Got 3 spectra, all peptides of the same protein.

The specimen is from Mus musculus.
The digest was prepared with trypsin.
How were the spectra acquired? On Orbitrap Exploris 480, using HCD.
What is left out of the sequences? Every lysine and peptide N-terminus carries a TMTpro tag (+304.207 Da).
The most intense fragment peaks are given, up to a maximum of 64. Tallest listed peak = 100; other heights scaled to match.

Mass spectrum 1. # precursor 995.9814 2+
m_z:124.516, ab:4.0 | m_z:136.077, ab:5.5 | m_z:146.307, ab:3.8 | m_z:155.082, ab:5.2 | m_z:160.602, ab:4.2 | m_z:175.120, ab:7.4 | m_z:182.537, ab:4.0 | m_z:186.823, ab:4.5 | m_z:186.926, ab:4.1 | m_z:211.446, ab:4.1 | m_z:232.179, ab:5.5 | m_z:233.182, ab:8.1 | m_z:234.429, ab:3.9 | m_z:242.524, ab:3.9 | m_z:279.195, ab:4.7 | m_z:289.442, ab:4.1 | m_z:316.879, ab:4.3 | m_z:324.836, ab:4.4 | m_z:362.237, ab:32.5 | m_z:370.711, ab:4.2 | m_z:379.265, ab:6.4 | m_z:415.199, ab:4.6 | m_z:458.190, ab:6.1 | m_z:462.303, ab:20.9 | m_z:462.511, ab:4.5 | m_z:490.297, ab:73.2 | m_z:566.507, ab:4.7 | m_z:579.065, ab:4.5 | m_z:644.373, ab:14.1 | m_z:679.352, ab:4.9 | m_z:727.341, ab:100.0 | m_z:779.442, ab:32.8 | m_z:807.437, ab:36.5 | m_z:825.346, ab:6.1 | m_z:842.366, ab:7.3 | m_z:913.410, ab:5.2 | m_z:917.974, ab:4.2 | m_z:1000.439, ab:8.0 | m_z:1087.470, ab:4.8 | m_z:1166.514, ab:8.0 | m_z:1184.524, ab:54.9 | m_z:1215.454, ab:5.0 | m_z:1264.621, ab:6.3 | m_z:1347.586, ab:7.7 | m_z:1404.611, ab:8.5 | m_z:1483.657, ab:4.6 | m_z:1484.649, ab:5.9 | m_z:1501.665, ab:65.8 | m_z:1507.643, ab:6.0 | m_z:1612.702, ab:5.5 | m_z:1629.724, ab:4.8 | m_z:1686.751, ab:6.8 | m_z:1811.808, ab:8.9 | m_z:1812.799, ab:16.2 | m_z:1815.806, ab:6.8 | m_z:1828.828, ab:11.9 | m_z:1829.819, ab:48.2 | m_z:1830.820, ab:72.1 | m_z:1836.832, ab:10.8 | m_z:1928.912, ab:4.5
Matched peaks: 175.12 -> y1, 727.34 -> y6, 842.37 -> y7, 913.41 -> y8, 1000.44 -> y9, 1087.47 -> y10, 1184.52 -> y11, 1347.59 -> y12, 1404.61 -> y13, 1501.67 -> y14, 1629.72 -> y15, 362.24 -> b1, 490.30 -> b2, 644.37 -> b4, 807.44 -> b5, 1264.62 -> b10, 825.35 -> y7-NH3, 1166.51 -> y11-H2O, 1483.66 -> y14-H2O, 1484.65 -> y14-NH3, 1612.70 -> y15-NH3, 462.30 -> a2, 779.44 -> a5, 155.08 -> internal PG, 415.20 -> internal PGYP, 458.19 -> internal PSSAD, 136.08 -> imm Y
Assignment: GQPGYPSSADYSQSSR
Assignment confidence: confident
Alternative assignments: n/a

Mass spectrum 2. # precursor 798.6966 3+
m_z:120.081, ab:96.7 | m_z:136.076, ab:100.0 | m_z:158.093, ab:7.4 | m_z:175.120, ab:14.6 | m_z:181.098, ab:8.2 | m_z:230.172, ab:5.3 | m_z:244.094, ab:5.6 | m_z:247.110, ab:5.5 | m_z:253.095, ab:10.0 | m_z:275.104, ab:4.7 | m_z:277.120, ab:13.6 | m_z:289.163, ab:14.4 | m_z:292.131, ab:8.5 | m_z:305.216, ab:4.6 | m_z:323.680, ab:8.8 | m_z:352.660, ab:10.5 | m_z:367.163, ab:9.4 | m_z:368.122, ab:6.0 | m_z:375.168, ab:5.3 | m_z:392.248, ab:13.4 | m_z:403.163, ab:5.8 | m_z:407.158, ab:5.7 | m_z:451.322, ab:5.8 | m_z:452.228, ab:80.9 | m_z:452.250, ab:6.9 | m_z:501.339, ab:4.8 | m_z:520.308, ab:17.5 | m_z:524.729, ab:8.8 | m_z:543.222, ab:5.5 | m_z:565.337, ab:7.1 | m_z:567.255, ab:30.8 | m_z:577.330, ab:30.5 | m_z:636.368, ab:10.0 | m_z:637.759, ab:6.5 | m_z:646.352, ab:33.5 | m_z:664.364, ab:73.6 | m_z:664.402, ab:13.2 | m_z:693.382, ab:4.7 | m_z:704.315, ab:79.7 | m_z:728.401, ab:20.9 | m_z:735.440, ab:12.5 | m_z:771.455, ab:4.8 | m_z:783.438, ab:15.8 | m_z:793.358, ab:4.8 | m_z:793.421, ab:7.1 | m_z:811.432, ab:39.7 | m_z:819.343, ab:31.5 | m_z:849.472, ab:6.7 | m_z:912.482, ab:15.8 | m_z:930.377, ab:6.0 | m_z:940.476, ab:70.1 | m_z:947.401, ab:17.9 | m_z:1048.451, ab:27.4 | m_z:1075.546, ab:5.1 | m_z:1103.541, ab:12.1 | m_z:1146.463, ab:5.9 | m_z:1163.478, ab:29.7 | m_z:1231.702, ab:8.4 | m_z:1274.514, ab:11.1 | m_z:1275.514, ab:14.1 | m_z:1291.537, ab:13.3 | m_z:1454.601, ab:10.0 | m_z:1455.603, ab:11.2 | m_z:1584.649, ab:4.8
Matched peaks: 175.12 -> y1, 289.16 -> y3, 452.23 -> y4, 567.26 -> y5, 704.32 -> y6, 352.66 -> y6++, 819.34 -> y7, 947.40 -> y8, 1048.45 -> y9, 524.73 -> y9++, 1163.48 -> y10, 1291.54 -> y11, 1454.60 -> y12, 392.25 -> b1, 520.31 -> b2, 577.33 -> b3, 664.36 -> b4, 811.43 -> b5, 940.48 -> b6, 1103.54 -> b7, 158.09 -> y1-NH3, 930.38 -> y8-NH3, 1274.51 -> y11-NH3, 637.76 -> y11-NH3++, 646.35 -> b4-H2O, 793.42 -> b5-H2O, 636.37 -> a4, 783.44 -> a5, 912.48 -> a6, 1075.55 -> a7, 244.09 -> internal QD, 253.10 -> internal DH, 277.12 -> internal FE, 292.13 -> internal YQ, 368.12 -> internal DHD, 407.16 -> internal YQD, 120.08 -> imm F, 136.08 -> imm Y, 305.22 -> whole tag, 1275.51 -> y11-NH3 M+1, 1455.60 -> y12 M+1
Assignment: SQGSFEYQDTQDHDYGGR
Assignment confidence: confident
Alternative assignments: n/a

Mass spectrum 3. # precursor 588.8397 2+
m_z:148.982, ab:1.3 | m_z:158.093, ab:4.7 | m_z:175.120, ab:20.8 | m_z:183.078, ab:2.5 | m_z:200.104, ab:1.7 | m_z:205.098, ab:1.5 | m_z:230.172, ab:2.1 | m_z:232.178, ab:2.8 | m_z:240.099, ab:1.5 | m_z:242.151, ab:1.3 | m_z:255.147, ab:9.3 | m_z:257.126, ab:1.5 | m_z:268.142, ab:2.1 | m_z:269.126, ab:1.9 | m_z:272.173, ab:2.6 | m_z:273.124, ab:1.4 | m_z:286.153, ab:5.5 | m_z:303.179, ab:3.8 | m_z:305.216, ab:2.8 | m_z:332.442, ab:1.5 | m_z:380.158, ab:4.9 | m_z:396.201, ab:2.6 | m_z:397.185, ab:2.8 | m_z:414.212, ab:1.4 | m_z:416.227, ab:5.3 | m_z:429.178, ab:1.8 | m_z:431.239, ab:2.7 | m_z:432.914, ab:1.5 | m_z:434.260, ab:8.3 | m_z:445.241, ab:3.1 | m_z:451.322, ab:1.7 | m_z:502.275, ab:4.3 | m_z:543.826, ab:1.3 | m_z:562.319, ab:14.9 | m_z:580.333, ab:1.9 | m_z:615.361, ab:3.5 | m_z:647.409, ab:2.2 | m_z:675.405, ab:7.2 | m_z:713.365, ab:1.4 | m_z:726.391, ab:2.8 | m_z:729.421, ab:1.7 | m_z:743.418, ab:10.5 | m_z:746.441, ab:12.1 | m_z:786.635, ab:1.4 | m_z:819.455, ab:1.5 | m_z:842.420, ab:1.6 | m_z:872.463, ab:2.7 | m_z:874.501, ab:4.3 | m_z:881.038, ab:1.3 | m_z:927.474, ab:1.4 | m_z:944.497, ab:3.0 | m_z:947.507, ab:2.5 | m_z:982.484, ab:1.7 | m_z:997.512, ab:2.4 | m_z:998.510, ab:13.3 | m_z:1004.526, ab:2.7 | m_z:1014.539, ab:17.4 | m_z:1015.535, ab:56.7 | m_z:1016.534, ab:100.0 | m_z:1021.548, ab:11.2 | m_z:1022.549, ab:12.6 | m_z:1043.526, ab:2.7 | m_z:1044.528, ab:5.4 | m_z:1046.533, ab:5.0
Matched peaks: 175.12 -> y1, 303.18 -> y2, 431.24 -> y3, 502.28 -> y4, 615.36 -> y5, 743.42 -> y6, 434.26 -> b1, 562.32 -> b2, 675.41 -> b3, 746.44 -> b4, 874.50 -> b5, 158.09 -> y1-NH3, 286.15 -> y2-NH3, 414.21 -> y3-NH3, 726.39 -> y6-NH3, 729.42 -> b4-NH3, 647.41 -> a3, 305.22 -> whole tag
Assignment: EQLAQQR
Assignment confidence: confident
Alternative assignments: n/a

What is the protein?
Protein bassoon (Bsn, O88737).